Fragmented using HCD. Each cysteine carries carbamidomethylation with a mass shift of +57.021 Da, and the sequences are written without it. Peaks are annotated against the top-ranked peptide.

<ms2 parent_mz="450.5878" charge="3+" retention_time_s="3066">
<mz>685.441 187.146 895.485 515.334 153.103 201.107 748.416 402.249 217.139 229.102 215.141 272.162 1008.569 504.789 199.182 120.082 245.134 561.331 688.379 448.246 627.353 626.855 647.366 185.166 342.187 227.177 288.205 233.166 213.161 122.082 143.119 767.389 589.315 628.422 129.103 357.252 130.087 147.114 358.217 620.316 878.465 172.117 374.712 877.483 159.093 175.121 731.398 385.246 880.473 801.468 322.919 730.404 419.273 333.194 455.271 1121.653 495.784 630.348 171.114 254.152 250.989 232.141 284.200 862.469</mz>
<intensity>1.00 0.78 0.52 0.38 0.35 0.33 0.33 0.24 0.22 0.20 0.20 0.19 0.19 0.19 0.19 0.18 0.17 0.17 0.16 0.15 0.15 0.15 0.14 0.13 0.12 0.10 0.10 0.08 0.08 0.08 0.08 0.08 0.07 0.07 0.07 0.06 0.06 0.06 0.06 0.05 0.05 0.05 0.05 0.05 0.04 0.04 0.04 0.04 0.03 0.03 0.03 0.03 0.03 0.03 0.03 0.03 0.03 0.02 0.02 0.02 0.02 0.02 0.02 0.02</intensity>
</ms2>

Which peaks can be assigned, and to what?
* 120.082 = imm. F
* 129.103 = y1-H2O
* 130.087 = y1-NH3
* 147.114 = y1
* 159.093 = imm. W
* 201.107 = a2
* 229.102 = b2
* 333.194 = y2
* 342.187 = b3
* 358.217 = int(MLL)
* 374.712 = y6^2
* 448.246 = y7^2
* 455.271 = b4
* 495.784 = y8-H2O^2
* 504.789 = y8^2
* 561.331 = y9^2
* 626.855 = y10^2
* 627.353 = y10^2 M+1
* 647.366 = y5
* 730.404 = y6-H2O
* 748.416 = y6
* 877.483 = y7-H2O
* 878.465 = y7-NH3
* 895.485 = y7
* 1008.569 = y8
* 1121.653 = y9

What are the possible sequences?
PMLLFTGRTWK (99%)

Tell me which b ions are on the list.
b2, b3 and b4.

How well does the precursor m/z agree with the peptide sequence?
From the calculated m/z, 450.5848, an error of +6.7 ppm follows.